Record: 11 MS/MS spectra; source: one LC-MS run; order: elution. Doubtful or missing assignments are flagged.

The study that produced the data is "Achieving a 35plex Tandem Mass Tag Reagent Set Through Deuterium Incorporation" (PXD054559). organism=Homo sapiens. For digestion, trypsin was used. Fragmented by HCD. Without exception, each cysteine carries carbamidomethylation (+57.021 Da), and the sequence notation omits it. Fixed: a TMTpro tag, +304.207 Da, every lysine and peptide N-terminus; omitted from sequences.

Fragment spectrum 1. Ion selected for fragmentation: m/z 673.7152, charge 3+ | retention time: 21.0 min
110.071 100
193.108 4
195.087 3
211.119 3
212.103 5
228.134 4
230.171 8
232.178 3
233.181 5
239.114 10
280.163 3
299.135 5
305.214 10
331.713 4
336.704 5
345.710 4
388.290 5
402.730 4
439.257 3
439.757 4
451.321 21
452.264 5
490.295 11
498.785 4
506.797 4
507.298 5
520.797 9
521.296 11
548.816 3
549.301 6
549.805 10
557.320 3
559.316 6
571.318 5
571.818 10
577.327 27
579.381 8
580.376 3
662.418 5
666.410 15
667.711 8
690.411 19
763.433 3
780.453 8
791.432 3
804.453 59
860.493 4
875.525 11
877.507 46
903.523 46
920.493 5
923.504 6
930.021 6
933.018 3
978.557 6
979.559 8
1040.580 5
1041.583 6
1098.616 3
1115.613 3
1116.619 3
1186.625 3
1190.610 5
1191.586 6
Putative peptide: GQSINVHTPNSQK as its M+1 isotope
Match probability: 0.99
Runners-up: -
Calculated mass: 2017.1202 Da | Bonds covered: 11 of 12 | Organism: Homo sapiens | Order not fixed by the main ion series: G1-Q2
Fragment annotation:
| m/z | ion |
|---|---|
| 110.07 | H immonium |
| 211.12 | internal HT-CO |
| 212.10 | internal PN |
| 228.13 | internal IN |
| 239.11 | internal HT |
| 299.14 | internal PNS |
| 305.21 | whole tag |
| 439.26 | y5++ |
| 439.76 | y5++ isotope |
| 451.32 | y1 |
| 490.30 | b2 |
| 520.80 | b7++ |
| 521.30 | b7++ isotope |
| 549.30 | y7-H2O++ |
| 549.81 | y7-H2O++ isotope |
| 559.32 | b3-H2O |
| 571.32 | b8++ |
| 571.82 | b8++ isotope |
| 577.33 | b3 |
| 579.38 | y2 |
| 662.42 | a4 |
| 666.41 | y3 |
| 667.71 | prec-NH3+++ |
| 690.41 | b4 |
| 763.43 | y4-NH3 |
| 780.45 | y4 |
| 804.45 | b5 |
| 875.53 | a6 |
| 877.51 | y5 |
| 903.52 | b6 |
| 978.56 | y6 |
| 979.56 | y6 isotope |
| 1040.58 | b7 |
| 1041.58 | b7 isotope |
| 1115.61 | y7 |
| 1116.62 | y7 isotope |

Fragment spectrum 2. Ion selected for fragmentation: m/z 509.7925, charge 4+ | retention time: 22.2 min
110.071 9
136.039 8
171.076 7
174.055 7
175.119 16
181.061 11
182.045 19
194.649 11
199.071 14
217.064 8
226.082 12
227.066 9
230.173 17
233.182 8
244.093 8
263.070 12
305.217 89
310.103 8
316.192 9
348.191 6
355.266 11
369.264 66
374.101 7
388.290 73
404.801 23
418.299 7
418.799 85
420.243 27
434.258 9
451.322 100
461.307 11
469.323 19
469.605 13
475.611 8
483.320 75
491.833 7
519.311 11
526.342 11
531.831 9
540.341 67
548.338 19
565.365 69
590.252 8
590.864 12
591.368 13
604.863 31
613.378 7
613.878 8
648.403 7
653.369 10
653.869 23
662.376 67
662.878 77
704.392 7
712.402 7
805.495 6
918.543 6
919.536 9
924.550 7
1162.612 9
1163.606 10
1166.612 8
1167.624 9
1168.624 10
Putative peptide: KVENEDM[+15.9949]NK as its M+1 isotope
Match probability: 0.90
Runners-up: -
Calculated mass: 2034.1237 Da | Bonds covered: 8 of 8 | Organism: Homo sapiens | Order not fixed by the main ion series: none
Fragment annotation:
| m/z | ion |
|---|---|
| 226.08 | internal EN-H2O |
| 244.09 | internal EN |
| 263.07 | internal DM[+15.9949] |
| 305.22 | whole tag |
| 348.19 | y3-NH3++ |
| 369.26 | b1++ |
| 418.80 | b2++ |
| 451.32 | y1 |
| 483.32 | b3++ |
| 531.83 | b4-NH3++ |
| 540.34 | b4++ |
| 548.34 | y2-NH3 |
| 565.37 | y2 |
| 604.86 | b5++ |
| 648.40 | y3-CH4SO |
| 653.37 | b6-H2O++ |
| 653.87 | b6-NH3++ |
| 662.38 | b6++ |
| 662.88 | b6++ isotope |
| 712.40 | y3 |

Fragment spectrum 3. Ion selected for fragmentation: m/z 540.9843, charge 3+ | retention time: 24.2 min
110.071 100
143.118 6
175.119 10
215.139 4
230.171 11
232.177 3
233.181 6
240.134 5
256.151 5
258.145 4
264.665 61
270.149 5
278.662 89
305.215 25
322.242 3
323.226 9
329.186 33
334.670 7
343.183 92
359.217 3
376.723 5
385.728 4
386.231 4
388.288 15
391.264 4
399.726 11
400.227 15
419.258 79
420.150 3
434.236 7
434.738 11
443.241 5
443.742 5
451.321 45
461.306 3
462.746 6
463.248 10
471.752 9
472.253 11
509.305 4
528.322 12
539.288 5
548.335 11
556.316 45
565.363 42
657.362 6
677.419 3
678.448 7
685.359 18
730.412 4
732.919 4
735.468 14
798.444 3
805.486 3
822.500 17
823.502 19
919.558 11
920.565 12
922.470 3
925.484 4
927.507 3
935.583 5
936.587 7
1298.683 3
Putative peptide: NHELSGLNK as its M+1 isotope
Match probability: 0.99
Runners-up: -
Calculated mass: 1618.9288 Da | Bonds covered: 8 of 8 | Organism: Homo sapiens | Order not fixed by the main ion series: none
Fragment annotation:
| m/z | ion |
|---|---|
| 110.07 | H immonium |
| 240.13 | internal LSG-H2O |
| 258.15 | internal LSG |
| 270.15 | b2-NH3++ |
| 278.66 | b2++ |
| 305.22 | whole tag |
| 334.67 | b3-NH3++ |
| 343.18 | b3++ |
| 391.26 | a1 |
| 399.73 | b4++ |
| 400.23 | b4++ isotope |
| 419.26 | b1 |
| 434.24 | b5-H2O++ |
| 434.74 | b5-H2O++ isotope |
| 443.24 | b5++ |
| 443.74 | b5++ isotope |
| 451.32 | y1 |
| 462.75 | b6-H2O++ |
| 463.25 | b6-H2O++ isotope |
| 471.75 | b6++ |
| 472.25 | b6++ isotope |
| 528.32 | a2 |
| 539.29 | b2-NH3 |
| 548.34 | y2-NH3 |
| 556.32 | b2 |
| 565.36 | y2 |
| 657.36 | a3 |
| 678.45 | y3 |
| 685.36 | b3 |
| 735.47 | y4 |
| 798.44 | b4 |
| 822.50 | y5 |
| 823.50 | y5 isotope |
| 935.58 | y6 |
| 936.59 | y6 isotope |

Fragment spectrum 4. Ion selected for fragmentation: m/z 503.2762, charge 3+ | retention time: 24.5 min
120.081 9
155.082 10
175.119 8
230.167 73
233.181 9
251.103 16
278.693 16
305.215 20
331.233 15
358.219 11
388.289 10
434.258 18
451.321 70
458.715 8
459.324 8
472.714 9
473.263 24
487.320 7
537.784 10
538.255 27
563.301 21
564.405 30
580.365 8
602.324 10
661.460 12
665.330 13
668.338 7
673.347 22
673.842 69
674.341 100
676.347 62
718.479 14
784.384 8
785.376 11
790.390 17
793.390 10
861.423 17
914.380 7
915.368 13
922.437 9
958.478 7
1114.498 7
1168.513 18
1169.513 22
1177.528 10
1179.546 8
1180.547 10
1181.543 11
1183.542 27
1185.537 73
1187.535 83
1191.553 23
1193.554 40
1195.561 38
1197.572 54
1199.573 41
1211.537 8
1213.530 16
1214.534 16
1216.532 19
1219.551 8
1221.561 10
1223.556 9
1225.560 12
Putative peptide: EETEELK with a sodium ion in place of a proton (+21.982 Da) (unlocalised)
Match probability: 0.40
Runners-up: -
Fragment annotation:
| m/z | ion |
|---|---|
| 305.22 | whole tag |
| 358.22 | y3++ |
| 434.26 | b1 |
| 451.32 | y1 |
| 473.26 | y5++ |
| 537.78 | y6++ |
| 563.30 | b2 |
| 564.41 | y2 |
| 793.39 | b4 |

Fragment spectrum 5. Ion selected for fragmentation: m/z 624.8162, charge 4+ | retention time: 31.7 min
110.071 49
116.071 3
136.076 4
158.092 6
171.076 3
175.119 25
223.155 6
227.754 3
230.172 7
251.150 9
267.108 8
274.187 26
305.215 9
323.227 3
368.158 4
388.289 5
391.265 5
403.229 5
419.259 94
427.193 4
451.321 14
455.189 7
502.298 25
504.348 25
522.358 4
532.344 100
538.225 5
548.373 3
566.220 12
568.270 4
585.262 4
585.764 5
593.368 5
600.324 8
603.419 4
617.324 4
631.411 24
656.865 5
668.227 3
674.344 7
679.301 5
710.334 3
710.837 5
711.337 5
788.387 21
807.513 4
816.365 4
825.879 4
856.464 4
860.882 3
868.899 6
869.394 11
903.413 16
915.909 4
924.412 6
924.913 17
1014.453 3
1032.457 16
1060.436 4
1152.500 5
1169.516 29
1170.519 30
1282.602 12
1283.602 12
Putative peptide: NIVQSTEHLHEDNGDVEVR as its M+1 isotope
Match probability: 0.98
Runners-up: -
Calculated mass: 2494.2373 Da | Bonds covered: 16 of 18 | Organism: Homo sapiens | Order not fixed by the main ion series: S5-E7
Fragment annotation:
| m/z | ion |
|---|---|
| 110.07 | H immonium |
| 158.09 | y1-NH3 |
| 175.12 | y1 |
| 223.16 | internal HL-CO |
| 251.15 | internal HL |
| 267.11 | internal EH |
| 274.19 | y2 |
| 305.22 | whole tag |
| 368.16 | internal TEH |
| 391.27 | a1 |
| 403.23 | y3 |
| 419.26 | b1 |
| 455.19 | internal STEH |
| 502.30 | y4 |
| 504.35 | a2 |
| 532.34 | b2 |
| 585.26 | y10++ |
| 585.76 | y10++ isotope |
| 603.42 | a3 |
| 617.32 | y5 |
| 631.41 | b3 |
| 674.34 | y6 |
| 710.33 | y12++ |
| 710.84 | y12++ isotope |
| 711.34 | y12++ 2nd isotope |
| 788.39 | y7 |
| 816.37 | y14-H2O++ |
| 868.90 | y15++ |
| 869.39 | y15++ isotope |
| 903.41 | y8 |
| 924.41 | y16-NH3++ |
| 924.91 | y16-NH3++ isotope |
| 1014.45 | y9-H2O |
| 1032.46 | y9 |
| 1152.50 | y10-NH3 |
| 1169.52 | y10 |
| 1170.52 | y10 isotope |
| 1282.60 | y11 |
| 1283.60 | y11 isotope |

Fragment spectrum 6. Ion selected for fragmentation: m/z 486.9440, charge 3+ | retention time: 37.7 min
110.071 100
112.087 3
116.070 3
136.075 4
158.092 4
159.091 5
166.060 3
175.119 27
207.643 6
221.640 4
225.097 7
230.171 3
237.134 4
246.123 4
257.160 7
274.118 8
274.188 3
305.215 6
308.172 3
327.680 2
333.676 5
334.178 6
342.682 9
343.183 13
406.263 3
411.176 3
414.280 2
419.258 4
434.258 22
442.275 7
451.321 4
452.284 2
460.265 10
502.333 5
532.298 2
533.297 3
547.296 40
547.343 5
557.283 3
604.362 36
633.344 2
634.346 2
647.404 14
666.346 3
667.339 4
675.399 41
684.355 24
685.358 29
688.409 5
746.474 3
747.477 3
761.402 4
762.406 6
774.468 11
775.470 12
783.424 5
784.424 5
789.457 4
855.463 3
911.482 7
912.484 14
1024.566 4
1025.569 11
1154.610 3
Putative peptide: ELGAVHSWVR as its M+1 isotope
Match probability: 0.99
Runners-up: -
Calculated mass: 1456.8111 Da | Bonds covered: 9 of 9 | Organism: Homo sapiens | Order not fixed by the main ion series: none
Fragment annotation:
| m/z | ion |
|---|---|
| 110.07 | H immonium |
| 112.09 | R-NH3 immonium |
| 158.09 | y1-NH3 |
| 159.09 | W immonium |
| 175.12 | y1 |
| 225.10 | internal HS |
| 237.13 | internal VH |
| 246.12 | internal SW-CO |
| 257.16 | y2-NH3 |
| 274.12 | internal SW |
| 274.19 | y2 |
| 305.22 | whole tag |
| 308.17 | internal AVH |
| 333.68 | y5-H2O++ |
| 334.18 | y5-H2O++ isotope |
| 342.68 | y5++ |
| 343.18 | y5++ isotope |
| 406.26 | a1 |
| 411.18 | internal HSW |
| 434.26 | b1 |
| 460.27 | y3 |
| 547.30 | y4 |
| 547.34 | b2 |
| 604.36 | b3 |
| 633.34 | b9-H2O++ |
| 647.40 | a4 |
| 666.35 | y5-H2O |
| 675.40 | b4 |
| 684.36 | y5 |
| 685.36 | y5 isotope |
| 746.47 | a5 |
| 747.48 | a5 isotope |
| 774.47 | b5 |
| 775.47 | b5 isotope |
| 783.42 | y6 |
| 784.42 | y6 isotope |
| 911.48 | y8 |
| 912.48 | y8 isotope |
| 1024.57 | y9 |
| 1025.57 | y9 isotope |

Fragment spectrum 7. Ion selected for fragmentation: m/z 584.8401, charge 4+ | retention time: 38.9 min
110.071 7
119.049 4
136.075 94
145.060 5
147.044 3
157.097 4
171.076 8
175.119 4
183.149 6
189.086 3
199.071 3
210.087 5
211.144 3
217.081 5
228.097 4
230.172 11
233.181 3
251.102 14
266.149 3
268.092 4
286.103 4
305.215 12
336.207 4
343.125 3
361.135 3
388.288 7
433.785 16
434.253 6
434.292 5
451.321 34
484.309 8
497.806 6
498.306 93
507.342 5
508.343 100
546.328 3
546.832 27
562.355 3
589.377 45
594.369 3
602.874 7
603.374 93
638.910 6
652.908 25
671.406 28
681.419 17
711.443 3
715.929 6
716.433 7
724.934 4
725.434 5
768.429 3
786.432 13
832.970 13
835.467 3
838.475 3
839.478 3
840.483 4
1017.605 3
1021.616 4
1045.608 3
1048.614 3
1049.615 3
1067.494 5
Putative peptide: EKEPIVGSTDYGK as its M+1 isotope
Match probability: 0.99
Runners-up: -
Calculated mass: 2334.3253 Da | Bonds covered: 12 of 12 | Organism: Homo sapiens | Order not fixed by the main ion series: none
Fragment annotation:
| m/z | ion |
|---|---|
| 136.08 | Y immonium |
| 145.06 | internal GS |
| 157.10 | internal VG |
| 171.08 | internal ST-H2O |
| 183.15 | internal PI-CO |
| 189.09 | internal ST |
| 199.07 | internal TD-H2O |
| 211.14 | internal PI |
| 217.08 | internal TD |
| 305.22 | whole tag |
| 336.21 | y3++ |
| 361.14 | internal GSTD |
| 433.79 | b2++ |
| 434.25 | b1 |
| 434.29 | y1-NH3 |
| 451.32 | y1 |
| 498.31 | b3++ |
| 508.34 | y2 |
| 546.83 | b4++ |
| 562.36 | internal KE |
| 594.37 | b5-H2O++ |
| 603.37 | b5++ |
| 652.91 | b6++ |
| 671.41 | y3 |
| 681.42 | b7++ |
| 715.93 | b8-H2O++ |
| 716.43 | b8-H2O++ isotope |
| 724.93 | b8++ |
| 725.43 | b8++ isotope |
| 768.43 | y4-H2O |
| 786.43 | y4 |
| 832.97 | b10++ |

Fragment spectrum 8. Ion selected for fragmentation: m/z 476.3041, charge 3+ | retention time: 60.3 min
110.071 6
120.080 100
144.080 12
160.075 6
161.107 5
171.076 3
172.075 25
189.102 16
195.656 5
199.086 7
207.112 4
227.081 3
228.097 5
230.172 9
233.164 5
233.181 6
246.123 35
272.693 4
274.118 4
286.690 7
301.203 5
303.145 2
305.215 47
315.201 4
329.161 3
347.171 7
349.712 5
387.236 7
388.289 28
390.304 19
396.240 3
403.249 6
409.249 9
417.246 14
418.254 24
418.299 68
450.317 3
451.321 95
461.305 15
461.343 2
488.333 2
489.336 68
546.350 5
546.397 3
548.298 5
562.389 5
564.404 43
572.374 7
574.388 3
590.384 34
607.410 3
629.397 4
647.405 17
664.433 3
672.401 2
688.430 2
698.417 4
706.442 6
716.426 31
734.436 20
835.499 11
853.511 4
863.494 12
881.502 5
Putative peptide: no peptide assigned

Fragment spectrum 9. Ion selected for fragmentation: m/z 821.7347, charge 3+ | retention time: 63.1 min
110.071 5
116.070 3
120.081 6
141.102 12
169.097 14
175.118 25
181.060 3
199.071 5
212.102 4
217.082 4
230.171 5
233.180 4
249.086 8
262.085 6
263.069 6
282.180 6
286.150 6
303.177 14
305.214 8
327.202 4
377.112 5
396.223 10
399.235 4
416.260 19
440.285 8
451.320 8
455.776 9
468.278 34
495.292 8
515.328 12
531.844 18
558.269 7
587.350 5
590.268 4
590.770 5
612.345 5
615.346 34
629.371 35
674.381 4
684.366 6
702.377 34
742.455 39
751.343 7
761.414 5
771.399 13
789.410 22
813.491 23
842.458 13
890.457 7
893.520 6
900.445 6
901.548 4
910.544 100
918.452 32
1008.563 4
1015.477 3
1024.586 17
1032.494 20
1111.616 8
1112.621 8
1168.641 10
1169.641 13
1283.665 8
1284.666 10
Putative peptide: YFSSENM[+15.9949]DGSNPALNVLQR as its M+1 isotope
Match probability: 0.99
Runners-up: -
Calculated mass: 2461.1868 Da | Bonds covered: 18 of 18 | Organism: Homo sapiens | Order not fixed by the main ion series: none
Fragment annotation:
| m/z | ion |
|---|---|
| 120.08 | F immonium |
| 141.10 | internal PA-CO |
| 169.10 | internal PA |
| 175.12 | y1 |
| 199.07 | internal SE-H2O |
| 212.10 | internal NP |
| 217.08 | internal SE |
| 262.09 | internal NM[+15.9949] |
| 263.07 | internal M[+15.9949]D |
| 282.18 | internal PAL |
| 286.15 | y2-NH3 |
| 303.18 | y2 |
| 305.21 | whole tag |
| 327.20 | internal LNV |
| 377.11 | internal NM[+15.9949]D |
| 396.22 | internal NPAL |
| 399.24 | y3-NH3 |
| 416.26 | y3 |
| 440.29 | a1 |
| 455.78 | y8++ |
| 468.28 | b1 |
| 495.29 | internal PALNV |
| 515.33 | y4 |
| 587.35 | a2 |
| 612.35 | y5-NH3 |
| 615.35 | b2 |
| 629.37 | y5 |
| 674.38 | a3 |
| 684.37 | b3-H2O |
| 702.38 | b3 |
| 742.46 | y6 |
| 761.41 | a4 |
| 771.40 | b4-H2O |
| 789.41 | b4 |
| 813.49 | y7 |
| 890.46 | a5 |
| 893.52 | y8-NH3 |
| 900.45 | b5-H2O |
| 910.54 | y8 |
| 918.45 | b5 |
| 1024.59 | y9 |
| 1032.49 | b6 |
| 1111.62 | y10 |
| 1112.62 | y10 isotope |
| 1168.64 | y11 |
| 1169.64 | y11 isotope |
| 1283.67 | y12 |
| 1284.67 | y12 isotope |

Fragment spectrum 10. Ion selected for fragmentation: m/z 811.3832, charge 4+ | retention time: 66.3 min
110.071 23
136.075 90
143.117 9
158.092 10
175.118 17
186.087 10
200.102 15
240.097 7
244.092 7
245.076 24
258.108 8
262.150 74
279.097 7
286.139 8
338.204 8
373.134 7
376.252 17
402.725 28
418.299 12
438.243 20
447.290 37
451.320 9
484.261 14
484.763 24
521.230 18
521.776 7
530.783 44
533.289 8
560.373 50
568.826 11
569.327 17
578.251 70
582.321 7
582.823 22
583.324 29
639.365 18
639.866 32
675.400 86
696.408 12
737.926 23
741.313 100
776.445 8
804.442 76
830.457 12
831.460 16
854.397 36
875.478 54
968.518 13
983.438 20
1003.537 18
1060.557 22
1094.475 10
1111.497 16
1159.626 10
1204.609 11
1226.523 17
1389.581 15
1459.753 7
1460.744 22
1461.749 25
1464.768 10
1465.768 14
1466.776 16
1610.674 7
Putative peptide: AALDEAQGVGLDSTGYYDQEIYGGSDSR as its M+1 isotope
Match probability: 0.99
Runners-up: -
Calculated mass: 3240.5020 Da | Bonds covered: 19 of 27 | Organism: Homo sapiens | Order not fixed by the main ion series: G10-Y16, G24-D26
Fragment annotation:
| m/z | ion |
|---|---|
| 136.08 | Y immonium |
| 158.09 | y1-NH3 |
| 175.12 | y1 |
| 186.09 | internal QG |
| 200.10 | internal AQ |
| 240.10 | internal QE-H2O |
| 244.09 | internal DQ |
| 245.08 | internal DE |
| 258.11 | internal QE |
| 262.15 | y2 |
| 279.10 | internal YD |
| 286.14 | internal GLD |
| 373.13 | internal DQE |
| 376.25 | b1 |
| 447.29 | b2 |
| 521.23 | y5 |
| 560.37 | b3 |
| 578.25 | y6 |
| 675.40 | b4 |
| 741.31 | y7 |
| 776.45 | a5 |
| 804.44 | b5 |
| 854.40 | y8 |
| 875.48 | b6 |
| 983.44 | y9 |
| 1003.54 | b7 |
| 1060.56 | b8 |
| 1094.48 | y10-NH3 |
| 1111.50 | y10 |
| 1159.63 | b9 |
| 1226.52 | y11 |
| 1389.58 | y12 |

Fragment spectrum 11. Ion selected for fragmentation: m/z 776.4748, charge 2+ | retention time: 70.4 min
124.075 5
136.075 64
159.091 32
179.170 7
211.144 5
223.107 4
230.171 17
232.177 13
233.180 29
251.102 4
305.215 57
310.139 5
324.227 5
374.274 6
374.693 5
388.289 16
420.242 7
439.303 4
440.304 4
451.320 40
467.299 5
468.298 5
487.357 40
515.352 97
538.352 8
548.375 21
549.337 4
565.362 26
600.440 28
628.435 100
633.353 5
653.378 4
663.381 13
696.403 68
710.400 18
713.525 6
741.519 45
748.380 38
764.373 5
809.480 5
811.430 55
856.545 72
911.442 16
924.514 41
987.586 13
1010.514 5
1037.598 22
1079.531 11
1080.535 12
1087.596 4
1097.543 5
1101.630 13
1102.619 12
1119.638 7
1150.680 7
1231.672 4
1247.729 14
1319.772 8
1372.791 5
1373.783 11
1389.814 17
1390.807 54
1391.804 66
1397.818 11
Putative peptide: PLLIDMNK
Match probability: 0.99
Runners-up: -
Calculated mass: 1550.9351 Da | Bonds covered: 7 of 7 | Organism: Homo sapiens | Order not fixed by the main ion series: none
Fragment annotation:
| m/z | ion |
|---|---|
| 305.22 | whole tag |
| 374.27 | a1 |
| 451.32 | y1 |
| 487.36 | a2 |
| 515.35 | b2 |
| 565.36 | y2 |
| 600.44 | a3 |
| 628.44 | b3 |
| 696.40 | y3 |
| 713.53 | a4 |
| 741.52 | b4 |
| 811.43 | y4 |
| 856.55 | b5 |
| 924.51 | y5 |
| 987.59 | b6 |
| 1037.60 | y6 |
| 1101.63 | b7 |
| 1150.68 | y7 |